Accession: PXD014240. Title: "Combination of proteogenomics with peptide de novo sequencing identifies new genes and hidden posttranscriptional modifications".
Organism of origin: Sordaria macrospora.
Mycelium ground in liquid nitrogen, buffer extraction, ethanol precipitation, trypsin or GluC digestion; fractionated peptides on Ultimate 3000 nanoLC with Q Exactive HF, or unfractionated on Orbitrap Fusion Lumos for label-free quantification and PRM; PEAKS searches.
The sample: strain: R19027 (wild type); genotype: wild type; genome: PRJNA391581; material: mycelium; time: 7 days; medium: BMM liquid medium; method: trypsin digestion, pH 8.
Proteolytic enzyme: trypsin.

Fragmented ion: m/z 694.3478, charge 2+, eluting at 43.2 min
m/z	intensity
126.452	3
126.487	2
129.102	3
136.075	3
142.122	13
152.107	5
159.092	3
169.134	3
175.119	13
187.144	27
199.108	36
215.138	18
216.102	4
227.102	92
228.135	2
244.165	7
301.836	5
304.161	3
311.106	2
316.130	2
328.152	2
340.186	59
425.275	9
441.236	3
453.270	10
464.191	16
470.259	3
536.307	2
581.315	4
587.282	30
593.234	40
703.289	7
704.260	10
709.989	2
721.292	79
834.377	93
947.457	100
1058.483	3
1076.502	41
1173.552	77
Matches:
#1 LTPELLQEC(cam)ER - 0.99
Modified residues: carbamidomethylation on C9
Molecular formula: C58H98N16O21S
Monoisotopic mass: 1386.6813 Da
Mass error: -0.2 ppm
Cleavages seen: 9 of 10
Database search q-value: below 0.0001
Source protein: Zn(2)-C6 fungal-type domain-containing protein (SMACR_09436, A0A8S8ZFT0)
Location: 104-114
Measured neutral mass: 1386.681 Da
Stretches of unproven order: L1-T2
Peak identities: 947.46 y_7, 834.38 y_6, 227.10 PE internal, 721.29 y_5, 1173.55 y_9, 340.19 PEL internal, 1076.50 y_8, 593.23 y_4, 199.11 TP internal, 587.28 y_9^2, 187.14 a_2, 215.14 b_2, 464.19 y_3, 175.12 y_1, 704.26 y_5-NH3, 453.27 PELL internal, 703.29 y_5-H2O, 304.16 y_2, 441.24 b_4, 1058.48 y_8-H2O, 536.31 b_5-H2O, 328.15 TPE internal